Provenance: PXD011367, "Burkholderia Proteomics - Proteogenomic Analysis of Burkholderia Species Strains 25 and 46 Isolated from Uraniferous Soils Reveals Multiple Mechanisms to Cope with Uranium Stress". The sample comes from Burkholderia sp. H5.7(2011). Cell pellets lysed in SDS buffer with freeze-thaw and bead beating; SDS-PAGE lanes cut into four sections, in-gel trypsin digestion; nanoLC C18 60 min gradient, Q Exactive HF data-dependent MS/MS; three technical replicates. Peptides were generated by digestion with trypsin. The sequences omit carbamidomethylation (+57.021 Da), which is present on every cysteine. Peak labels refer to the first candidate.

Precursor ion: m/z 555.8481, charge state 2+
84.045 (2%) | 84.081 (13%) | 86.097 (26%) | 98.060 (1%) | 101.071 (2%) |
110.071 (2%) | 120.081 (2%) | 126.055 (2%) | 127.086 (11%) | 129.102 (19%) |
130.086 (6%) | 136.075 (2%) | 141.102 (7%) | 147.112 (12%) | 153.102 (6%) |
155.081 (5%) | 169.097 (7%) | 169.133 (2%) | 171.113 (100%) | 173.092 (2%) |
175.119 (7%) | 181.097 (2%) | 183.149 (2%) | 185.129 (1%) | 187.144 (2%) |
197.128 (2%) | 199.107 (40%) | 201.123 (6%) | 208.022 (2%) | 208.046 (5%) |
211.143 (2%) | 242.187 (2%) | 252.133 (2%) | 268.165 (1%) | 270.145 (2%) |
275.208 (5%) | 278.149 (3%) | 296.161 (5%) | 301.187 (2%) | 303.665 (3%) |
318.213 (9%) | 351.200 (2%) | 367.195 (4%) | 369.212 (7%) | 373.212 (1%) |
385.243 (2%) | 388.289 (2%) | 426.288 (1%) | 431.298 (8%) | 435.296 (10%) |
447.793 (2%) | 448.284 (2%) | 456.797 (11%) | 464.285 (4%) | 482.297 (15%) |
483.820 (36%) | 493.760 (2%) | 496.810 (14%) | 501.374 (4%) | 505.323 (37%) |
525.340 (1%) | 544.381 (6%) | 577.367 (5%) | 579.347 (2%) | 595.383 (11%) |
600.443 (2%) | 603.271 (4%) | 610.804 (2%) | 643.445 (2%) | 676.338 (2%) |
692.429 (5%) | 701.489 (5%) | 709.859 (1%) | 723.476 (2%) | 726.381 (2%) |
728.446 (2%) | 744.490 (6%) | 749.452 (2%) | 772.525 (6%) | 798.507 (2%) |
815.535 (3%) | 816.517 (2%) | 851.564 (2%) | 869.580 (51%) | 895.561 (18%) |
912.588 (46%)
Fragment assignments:
- y1+, 147.112
- y2+, 318.213
- y3+, 431.298
- y4+, 544.381
- y5+, 643.445
- y6+, 744.490
- y7+, 815.535
- y8+, 912.588
- y8++, 456.797
- y9++, 505.323
- b2+, 199.107
- b3+, 296.161
- b4+, 367.195
- y1-H2O+, 129.102
- y1-NH3+, 130.086
- y2-NH3+, 301.187
- y7-NH3+, 798.507
- y8-NH3+, 895.561
- y8-H2O++, 447.793
- y8-NH3++, 448.284
- y9-NH3++, 496.810
- b2-H2O+, 181.097
- b3-H2O+, 278.149
- a2+, 171.113
- a3+, 268.165
- PA-CO internal, 141.102
- AT-H2O internal, 155.081
- PA internal, 169.097
- AT internal, 173.092
- TV internal, 201.123
- PAT-H2O internal, 252.133
- PAT internal, 270.145
- PATV internal, 369.212
- ATVL internal, 385.243
- PATVL internal, 482.297
- PPATVL internal, 579.347
- PATVLI internal, 595.383
- Imm-K-NH3, 84.081
- Imm-L/I, 86.097
Best candidate: TPPATVLIK(+43.01)K, 90%
Calculated mass: 1109.6808 Da
Intensity explained: 68%
Bond coverage: 9 of 9
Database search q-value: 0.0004